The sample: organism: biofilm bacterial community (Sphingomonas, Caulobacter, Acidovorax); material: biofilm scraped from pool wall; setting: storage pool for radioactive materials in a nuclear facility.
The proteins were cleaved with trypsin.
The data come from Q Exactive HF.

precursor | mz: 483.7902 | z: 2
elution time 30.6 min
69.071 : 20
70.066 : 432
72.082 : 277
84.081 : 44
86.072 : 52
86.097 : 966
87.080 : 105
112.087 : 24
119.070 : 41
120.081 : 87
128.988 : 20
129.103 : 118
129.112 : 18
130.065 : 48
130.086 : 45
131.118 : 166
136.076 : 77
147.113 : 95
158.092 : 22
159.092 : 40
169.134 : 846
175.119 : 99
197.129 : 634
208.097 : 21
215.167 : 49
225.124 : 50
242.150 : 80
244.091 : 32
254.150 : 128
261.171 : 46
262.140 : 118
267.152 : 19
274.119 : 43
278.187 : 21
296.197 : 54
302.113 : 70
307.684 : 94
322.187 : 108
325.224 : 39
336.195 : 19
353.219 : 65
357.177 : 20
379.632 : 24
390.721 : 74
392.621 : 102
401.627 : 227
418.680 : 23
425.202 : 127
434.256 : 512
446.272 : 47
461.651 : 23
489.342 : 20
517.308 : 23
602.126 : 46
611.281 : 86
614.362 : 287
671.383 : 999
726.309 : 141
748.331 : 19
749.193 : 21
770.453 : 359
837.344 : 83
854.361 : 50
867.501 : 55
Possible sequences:
1. VPVGPATLGR (prob. 0.99)
Modifications: none
Molecular formula: C43H75N13O12
Monoisotopic mass: 965.5658 Da
Explained intensity: 69%
Cleavages seen: 7 of 9
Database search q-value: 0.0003
Annotated peaks:
* 671.38 = y7
* 86.10 = imm. L/I
* 169.13 = a2
* 197.13 = b2
* 434.26 = y9++
* 70.07 = imm. P
* 770.45 = y8
* 614.36 = y6
* 72.08 = imm. V
* 254.15 = PVG internal
* 175.12 = y1
* 307.68 = y6++
* 353.22 = b4
* 867.50 = y9
* 296.20 = b3
* 446.27 = y4
* 325.22 = a4
* 112.09 = imm. R-NH3
* 517.31 = y5
* 158.09 = y1-NH3
* 278.19 = b3-H2O
* 336.20 = y7++
* 129.11 = imm. R
Looks chimeric with: IQDWYDK (2+, m/z 484.23): y1 147.11, b2 242.15, y2 262.14, b3 357.18, y3 425.20, y4 611.28, y5 726.31